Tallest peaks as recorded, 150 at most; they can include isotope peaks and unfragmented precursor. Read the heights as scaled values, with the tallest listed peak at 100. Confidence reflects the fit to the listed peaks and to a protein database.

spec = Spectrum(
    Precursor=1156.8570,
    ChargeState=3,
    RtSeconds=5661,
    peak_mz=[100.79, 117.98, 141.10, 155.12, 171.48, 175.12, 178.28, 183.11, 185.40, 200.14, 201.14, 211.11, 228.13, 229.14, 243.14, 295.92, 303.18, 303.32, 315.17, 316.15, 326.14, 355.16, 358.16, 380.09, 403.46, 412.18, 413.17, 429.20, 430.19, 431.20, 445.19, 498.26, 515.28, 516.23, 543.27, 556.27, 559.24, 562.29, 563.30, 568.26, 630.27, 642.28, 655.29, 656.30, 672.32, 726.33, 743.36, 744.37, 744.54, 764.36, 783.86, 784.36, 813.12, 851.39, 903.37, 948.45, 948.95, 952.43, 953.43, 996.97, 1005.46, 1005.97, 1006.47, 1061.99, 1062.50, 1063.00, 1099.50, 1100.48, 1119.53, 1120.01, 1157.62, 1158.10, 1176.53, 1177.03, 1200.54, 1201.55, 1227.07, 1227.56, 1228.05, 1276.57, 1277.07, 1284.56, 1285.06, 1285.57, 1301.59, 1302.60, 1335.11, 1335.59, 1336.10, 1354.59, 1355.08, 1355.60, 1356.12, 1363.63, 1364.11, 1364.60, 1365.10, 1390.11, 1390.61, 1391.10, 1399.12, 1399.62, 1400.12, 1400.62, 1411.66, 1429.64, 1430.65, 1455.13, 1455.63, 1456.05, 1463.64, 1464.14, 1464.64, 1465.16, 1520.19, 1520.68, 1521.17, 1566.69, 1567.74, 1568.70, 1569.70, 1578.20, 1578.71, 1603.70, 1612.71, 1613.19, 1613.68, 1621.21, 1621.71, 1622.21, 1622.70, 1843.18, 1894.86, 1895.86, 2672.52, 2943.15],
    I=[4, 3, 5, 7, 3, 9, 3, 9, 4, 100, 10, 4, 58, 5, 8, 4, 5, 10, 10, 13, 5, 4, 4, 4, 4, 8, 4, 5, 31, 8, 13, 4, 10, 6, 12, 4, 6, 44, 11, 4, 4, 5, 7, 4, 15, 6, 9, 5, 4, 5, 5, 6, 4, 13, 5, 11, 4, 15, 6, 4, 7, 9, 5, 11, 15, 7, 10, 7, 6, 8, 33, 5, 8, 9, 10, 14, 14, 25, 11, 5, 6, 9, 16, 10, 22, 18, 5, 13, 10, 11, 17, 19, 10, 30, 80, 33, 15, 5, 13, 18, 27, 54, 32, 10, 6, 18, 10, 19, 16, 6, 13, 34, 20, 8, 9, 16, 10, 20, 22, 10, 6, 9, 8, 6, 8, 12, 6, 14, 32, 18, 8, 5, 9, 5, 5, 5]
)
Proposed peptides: {"NISDLEAGTDTNDIDNTIHQTTFTSSDGTTQR": "near certain, 99%"}
Mods: none
Calculated monoisotopic mass: 3467.5561 Da
Precursor mass error: -2.0 ppm
Matched intensity: 74%
Backbone bonds with an ion: 25 of 31
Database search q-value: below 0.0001
Observed mass: 3467.549 Da
Residues the ladder does not order: N1-I2, N16-I18, S26-D27, G28-T30
Annotation:
  175.12 y1
  303.18 y2
  562.29 y5
  764.36 y7
  851.39 y8
  952.43 y9
  1099.50 y10
  1200.54 y11
  1301.59 y12
  1429.64 y13
  1566.69 y14
  783.86 y14^2+
  1894.86 y17
  1005.46 y18^2+
  1061.99 y19^2+
  1119.53 y20^2+
  1176.53 y21^2+
  1227.07 y22^2+
  1284.56 y23^2+
  1335.11 y24^2+
  1363.63 y25^2+
  1399.12 y26^2+
  1463.64 y27^2+
  1520.19 y28^2+
  1621.21 y30^2+
  228.13 b2
  315.17 b3
  430.19 b4
  543.27 b5
  672.32 b6
  743.36 b7
  1411.66 y13-H2O
  1354.59 y25-H2O^2+
  1390.11 y26-H2O^2+
  1390.61 y26-NH3^2+
  1455.13 y27-NH3^2+
  1568.70 y29-H2O^2+
  1612.71 y30-NH3^2+
  211.11 b2-NH3
  412.18 b4-H2O
  413.17 b4-NH3
  655.29 b6-NH3
  726.33 b7-NH3
  1100.48 b11-NH3
  200.14 a2
  515.28 a5
  243.14 int. LE
  316.15 int. ISD
  358.16 int. DLE
  429.20 int. DLEA
  445.19 int. SDLE
  201.14 a2 isotope
  229.14 b2 isotope
  431.20 b4 isotope
  563.30 y5 isotope
  656.30 b6-NH3 isotope
  744.37 b7 isotope
  784.36 y14^2+ isotope
  953.43 y9 isotope
  1005.97 y18^2+ isotope
  1006.47 y18^2+ 2nd isotope
  1062.50 y19^2+ isotope
  1063.00 y19^2+ 2nd isotope
  1177.03 y21^2+ isotope
  1201.55 y11 isotope
  1227.56 y22^2+ isotope
  1228.05 y22^2+ 2nd isotope
  1285.06 y23^2+ isotope
  1285.57 y23^2+ 2nd isotope
  1302.60 y12 isotope
  1355.08 y25-H2O^2+ isotope
  1355.60 y25-H2O^2+ 2nd isotope
  1391.10 y26-NH3^2+ isotope
  1399.62 y26^2+ isotope
  1400.12 y26^2+ 2nd isotope
  1400.62 y26^2+ 3rd isotope
  1430.65 y13 isotope
  1455.63 y27-NH3^2+ isotope
  1464.14 y27^2+ isotope
  1464.64 y27^2+ 2nd isotope
  1520.68 y28^2+ isotope
  1521.17 y28^2+ 2nd isotope
  1621.71 y30^2+ isotope
  1622.21 y30^2+ 2nd isotope
  1622.70 y30^2+ 3rd isotope
  1895.86 y17 isotope

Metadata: Digestion was done with trypsin. Fragmentation type: HCD.